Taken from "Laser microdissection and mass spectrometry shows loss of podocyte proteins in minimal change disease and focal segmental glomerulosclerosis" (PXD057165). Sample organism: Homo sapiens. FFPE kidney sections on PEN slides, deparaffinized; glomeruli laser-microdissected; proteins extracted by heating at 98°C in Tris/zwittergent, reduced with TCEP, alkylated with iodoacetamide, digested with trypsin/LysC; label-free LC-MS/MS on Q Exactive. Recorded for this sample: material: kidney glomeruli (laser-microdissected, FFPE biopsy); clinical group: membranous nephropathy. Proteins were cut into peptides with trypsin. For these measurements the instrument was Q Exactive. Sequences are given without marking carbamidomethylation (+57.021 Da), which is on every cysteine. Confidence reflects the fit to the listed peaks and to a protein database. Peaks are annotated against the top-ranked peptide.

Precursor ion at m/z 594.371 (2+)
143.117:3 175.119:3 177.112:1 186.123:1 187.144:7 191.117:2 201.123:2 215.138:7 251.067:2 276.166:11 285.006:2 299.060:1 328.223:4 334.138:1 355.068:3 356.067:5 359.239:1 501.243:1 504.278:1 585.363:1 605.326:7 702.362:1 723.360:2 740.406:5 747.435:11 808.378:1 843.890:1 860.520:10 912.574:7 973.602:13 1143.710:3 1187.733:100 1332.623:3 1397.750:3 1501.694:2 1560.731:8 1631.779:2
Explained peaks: 1187.73 -> parent, 973.60 -> y8, 747.44 -> y6, 276.17 -> y2, 860.52 -> y7, 912.57 -> b8, 605.33 -> y5, 215.14 -> b2, 187.14 -> a2, 328.22 -> b3, 175.12 -> y1, 585.36 -> parent-H2O++, 504.28 -> y4
Assignment: TLLIK[+14.0157]TVETR (probable, 90%)
PTMs: methylation on K5
Molecular formula: C53H98N14O16
Monoisotopic mass: 1186.7285 Da
Matched intensity: 76%
Measured neutral mass: 1186.727 Da
Order not shown by the fragments: T1-L2, V7-E8